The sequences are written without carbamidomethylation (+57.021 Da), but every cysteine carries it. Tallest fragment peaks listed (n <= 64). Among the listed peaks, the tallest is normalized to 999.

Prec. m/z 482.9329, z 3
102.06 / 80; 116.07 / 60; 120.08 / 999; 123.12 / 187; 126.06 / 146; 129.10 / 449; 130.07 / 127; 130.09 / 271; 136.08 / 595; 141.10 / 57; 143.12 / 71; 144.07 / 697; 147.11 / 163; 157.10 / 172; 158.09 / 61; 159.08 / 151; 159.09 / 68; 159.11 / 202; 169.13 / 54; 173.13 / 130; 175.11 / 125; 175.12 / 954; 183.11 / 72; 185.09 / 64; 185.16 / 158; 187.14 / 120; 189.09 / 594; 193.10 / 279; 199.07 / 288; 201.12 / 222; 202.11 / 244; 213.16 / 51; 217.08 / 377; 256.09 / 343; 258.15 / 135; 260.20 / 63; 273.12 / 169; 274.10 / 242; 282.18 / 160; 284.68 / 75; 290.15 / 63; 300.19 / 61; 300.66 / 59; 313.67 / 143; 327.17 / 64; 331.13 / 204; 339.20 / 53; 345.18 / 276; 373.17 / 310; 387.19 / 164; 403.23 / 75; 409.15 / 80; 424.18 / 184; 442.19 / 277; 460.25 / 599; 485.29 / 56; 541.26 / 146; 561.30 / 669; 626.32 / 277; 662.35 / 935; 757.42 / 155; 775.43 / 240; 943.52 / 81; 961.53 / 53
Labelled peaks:
175.12 y1 +R
290.15 y2 +D
403.23 y3 +L
460.25 y4 +G
561.30 y5 +T
662.35 y6 +T
775.43 y7 +L
961.53 y9 +SV
217.08 b2 +DT
274.10 b3 +G
373.17 b4 +V
158.09 y1-NH3
273.12 y2-NH3
757.42 y7-H2O
943.52 y9-H2O
199.07 b2-H2O
256.09 b3-H2O
189.09 a2
345.18 a4
129.10 int GV-CO
157.10 int GV
159.08 int TG
173.13 int IS-CO
183.11 int IS-H2O
185.16 int VI-CO
201.12 int IS
213.16 int VI
258.15 int TGV
282.18 int VIS-H2O
300.19 int VIS
Best hit: DTGVISVLTTGLDR (confidence 0.99)
Molecular formula: C61H107N17O23; Monoisotopic mass: 1445.7726 Da; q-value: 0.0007

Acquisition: The peptides come from proteins digested with trypsin. Acquisition details: instrument Q Exactive, fragmentation HCD.